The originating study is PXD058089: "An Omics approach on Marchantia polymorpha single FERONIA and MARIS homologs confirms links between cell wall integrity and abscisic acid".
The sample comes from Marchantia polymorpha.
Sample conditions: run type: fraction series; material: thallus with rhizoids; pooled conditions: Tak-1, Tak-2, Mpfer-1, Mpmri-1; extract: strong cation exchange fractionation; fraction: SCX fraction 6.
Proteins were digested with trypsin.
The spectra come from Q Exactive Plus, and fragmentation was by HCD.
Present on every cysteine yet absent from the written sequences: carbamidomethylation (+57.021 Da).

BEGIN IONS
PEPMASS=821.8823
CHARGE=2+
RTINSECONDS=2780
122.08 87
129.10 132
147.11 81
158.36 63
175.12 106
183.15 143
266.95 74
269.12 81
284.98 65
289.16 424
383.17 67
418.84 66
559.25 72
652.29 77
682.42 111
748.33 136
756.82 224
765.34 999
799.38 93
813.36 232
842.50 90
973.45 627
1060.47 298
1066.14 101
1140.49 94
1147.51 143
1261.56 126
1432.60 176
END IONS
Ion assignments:
175.12,y1 +R
289.16,y2 +N
748.33,y6
973.45,y8 +PQ
1060.47,y9 +S
1147.51,y10 +S
1261.56,y11 +N
1432.60,y13 +GN
765.34,y14^2+ +P
756.82,y14-NH3^2+
652.29,b7-H2O
183.15,a2
813.36,prec-NH3^2+
269.12,int(PGN)
383.17,int(PGNN)
Sequence: LPGNNSSPQGTWDNR
Chance of being right: 99%
Lower-ranked matches: none
Modified residues: none
Calculated monoisotopic mass: 1641.7495 Da
Error: +0.3 ppm
Share of listed intensity explained: 77%
Bond coverage: 9 of 14
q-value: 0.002
Protein match: Uncharacterized protein (AXG93_1955s1000, A0A176W0J1)
Position in protein: 113-127
Protein's organism: Marchantia polymorpha
Neutral mass: 1641.750 Da